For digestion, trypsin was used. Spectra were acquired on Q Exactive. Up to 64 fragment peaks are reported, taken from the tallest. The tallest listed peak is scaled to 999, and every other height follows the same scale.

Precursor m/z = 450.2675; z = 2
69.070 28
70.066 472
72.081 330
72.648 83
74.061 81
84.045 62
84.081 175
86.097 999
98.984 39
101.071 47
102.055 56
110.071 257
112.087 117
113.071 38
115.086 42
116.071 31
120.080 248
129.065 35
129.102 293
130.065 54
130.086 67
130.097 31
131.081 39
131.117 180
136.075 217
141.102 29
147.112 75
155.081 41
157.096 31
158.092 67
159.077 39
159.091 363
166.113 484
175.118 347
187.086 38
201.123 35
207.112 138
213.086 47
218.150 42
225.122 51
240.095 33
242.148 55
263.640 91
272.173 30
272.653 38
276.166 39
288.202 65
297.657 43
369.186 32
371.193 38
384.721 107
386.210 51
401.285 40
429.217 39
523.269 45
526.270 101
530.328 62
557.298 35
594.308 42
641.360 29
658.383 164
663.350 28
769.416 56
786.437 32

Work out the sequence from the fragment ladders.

Precursor (2+) at m/z 450.2675: neutral mass 898.520 Da.

From a start of water plus a proton (19.018), the y ions read from the C-terminal end:
y1 175.118: +156.100 = R
y2 288.202: +113.084 = L/I
y3 401.285: +113.083 = L/I
y4 530.328: +129.043 = E
y5 658.383: +128.055 = Q
y6 786.437: +128.054 = Q
From the final y ion to the whole peptide (MH+): 113.09 = L/I

Assigned peptide LQQEILR, theoretical mass 898.524 Da. Caveat: nothing in these steps tells L from I.

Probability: 99%
Annotation:
| m/z | ion |
|---|---|
| 175.118 | y1 |
| 288.202 | y2 |
| 401.285 | y3 |
| 530.328 | y4 |
| 658.383 | y5 |
| 786.437 | y6 |
| 242.148 | b2 |
| 158.092 | y1-NH3 |
| 641.360 | y5-NH3 |
| 769.416 | y6-NH3 |
| 384.721 | y6-H2O 2+ |
| 225.122 | b2-NH3 |
| 371.193 | internal QEI |
| 84.045 | E-H2O immonium |
| 86.097 | L/I immonium |
| 101.071 | Q immonium |
| 102.055 | E immonium |
| 112.087 | R-NH3 immonium |